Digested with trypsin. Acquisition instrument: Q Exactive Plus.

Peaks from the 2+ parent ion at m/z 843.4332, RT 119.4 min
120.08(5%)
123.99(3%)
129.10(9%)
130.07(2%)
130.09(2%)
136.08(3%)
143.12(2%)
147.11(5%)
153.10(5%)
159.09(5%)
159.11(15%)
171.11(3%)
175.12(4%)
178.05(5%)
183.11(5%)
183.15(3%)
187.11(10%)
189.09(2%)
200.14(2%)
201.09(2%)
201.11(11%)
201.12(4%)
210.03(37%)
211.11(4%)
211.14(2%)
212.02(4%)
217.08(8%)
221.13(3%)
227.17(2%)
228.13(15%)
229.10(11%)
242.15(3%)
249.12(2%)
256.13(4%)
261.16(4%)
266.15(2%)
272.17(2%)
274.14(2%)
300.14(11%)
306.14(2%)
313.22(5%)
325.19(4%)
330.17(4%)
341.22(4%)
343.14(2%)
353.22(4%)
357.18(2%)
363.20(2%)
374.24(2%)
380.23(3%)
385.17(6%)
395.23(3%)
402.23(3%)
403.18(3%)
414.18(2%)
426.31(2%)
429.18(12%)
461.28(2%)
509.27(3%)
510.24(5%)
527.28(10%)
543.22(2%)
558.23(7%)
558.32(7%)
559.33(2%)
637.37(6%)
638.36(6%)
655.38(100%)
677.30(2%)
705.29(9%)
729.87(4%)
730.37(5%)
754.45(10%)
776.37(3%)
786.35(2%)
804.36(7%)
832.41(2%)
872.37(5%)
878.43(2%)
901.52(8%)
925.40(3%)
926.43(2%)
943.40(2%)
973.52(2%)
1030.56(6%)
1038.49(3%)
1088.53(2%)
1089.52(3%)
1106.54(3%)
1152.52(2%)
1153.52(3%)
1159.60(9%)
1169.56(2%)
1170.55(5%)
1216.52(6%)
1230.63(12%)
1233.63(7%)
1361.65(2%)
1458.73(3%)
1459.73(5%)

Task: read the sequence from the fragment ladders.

Charge 2+ and m/z 843.4332 put the neutral mass of the precursor at 1684.852 Da.

y series (read from the C-terminus; start 19.018, water plus a proton):
y1 147.11: +128.09 = K
y2 261.16: +114.05 = N
y3 374.24: +113.08 = L/I
y4 461.28: +87.04 = S
y6 655.38: +194.10 = tentatively G + H, or P + P, order unknown
y7 754.45: +99.07 = V
y9 1030.56: +276.11 = tentatively E + F, order unknown
y10 1159.60: +129.04 = E
y11 1230.63: +71.03 = A
y13 1458.73: +228.10 = tentatively D + L/I, or E + V, or M + P, or N + N, order unknown
Last y ion to whole peptide (MH+): 227.13 = tentatively A + R, or L/I + N, or Q + V, order unknown

b series from the N-terminal end, starting value H+ (1.007):
b2 228.13: +227.12 = tentatively A + R, or L/I + N, or Q + V, order unknown
b3 325.19: +97.06 = P

Between the cleavages of b 325.19 and y 1230.63, by the precursor mass: 131.05 = M

These singly charged ions give only part of the sequence: <gap 227.12>PMAE<gap 276.11>V<gap 194.10>SLNK. I and L are not distinguished.

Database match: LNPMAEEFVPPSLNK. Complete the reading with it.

227.12: LN, 227.127 by calculation
276.11: EF, 276.111 by calculation
194.10: PP, 194.106 by calculation
Calculated mass 1684.849 Da; observed 1684.852 Da.

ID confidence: 99%
Matched peaks: 655.38 y6; 228.13 b2; 429.18 internal-PMAE; 1230.63 y11; 300.14 internal-PMA; 754.45 y7; 1159.60 y10; 129.10 y1-H2O; 705.29 internal-PMAEEF; 638.36 y6-NH3; 637.37 y6-H2O; 1030.56 y9; 120.08 immonium F; 730.37 y13++ isotope; 147.11 y1; 510.24 b5-NH3; 1459.73 y13 isotope; 261.16 y2; 729.87 y13++; 211.11 b2-NH3; 325.19 b3; 1458.73 y13; 509.27 internal-PPSLN; 395.23 internal-PPSL; 200.14 a2; 414.18 internal-NPMA; 343.14 internal-NPM; 461.28 y4; 374.24 y3; 130.09 y1-NH3